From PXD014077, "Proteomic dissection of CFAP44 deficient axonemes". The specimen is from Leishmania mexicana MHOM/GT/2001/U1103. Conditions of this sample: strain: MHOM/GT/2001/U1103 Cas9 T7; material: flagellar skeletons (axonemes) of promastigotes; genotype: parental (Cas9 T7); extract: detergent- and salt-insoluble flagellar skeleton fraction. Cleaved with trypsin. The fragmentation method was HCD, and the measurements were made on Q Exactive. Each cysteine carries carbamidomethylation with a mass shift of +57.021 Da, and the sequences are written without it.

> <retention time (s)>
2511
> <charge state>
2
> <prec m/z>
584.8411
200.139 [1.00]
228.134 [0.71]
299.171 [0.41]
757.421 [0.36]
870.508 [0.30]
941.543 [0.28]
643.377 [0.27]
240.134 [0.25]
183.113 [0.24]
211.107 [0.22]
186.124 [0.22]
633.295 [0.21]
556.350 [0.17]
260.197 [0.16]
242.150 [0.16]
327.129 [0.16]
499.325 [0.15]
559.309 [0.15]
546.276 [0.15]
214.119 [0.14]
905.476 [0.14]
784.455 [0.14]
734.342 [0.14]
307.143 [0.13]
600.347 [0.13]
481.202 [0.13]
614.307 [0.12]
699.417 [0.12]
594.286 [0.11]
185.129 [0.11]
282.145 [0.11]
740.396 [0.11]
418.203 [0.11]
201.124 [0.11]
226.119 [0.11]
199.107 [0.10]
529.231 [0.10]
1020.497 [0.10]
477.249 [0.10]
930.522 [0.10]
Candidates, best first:
* NLALNSGPAALK	0.99
PTMs: none; Calculated mass: 1167.6612 Da; Explained intensity: 59%; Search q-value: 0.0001; From protein: Paraflagellar rod component (LMXM_36_4230, E9ATK7); Position in protein: 757-768; Organism: Leishmania mexicana; Residues whose order the peaks leave open: N1-L2, P8-A10, L11-K12
Ion assignments: 260.20 = y2, 499.33 = y5, 556.35 = y6, 643.38 = y7, 757.42 = y8, 870.51 = y9, 941.54 = y10, 228.13 = b2, 299.17 = b3, 740.40 = y8-NH3, 211.11 = b2-NH3, 282.15 = b3-NH3, 200.14 = a2, 185.13 = internal LA, 226.12 = internal GPA, 240.13 = internal PAA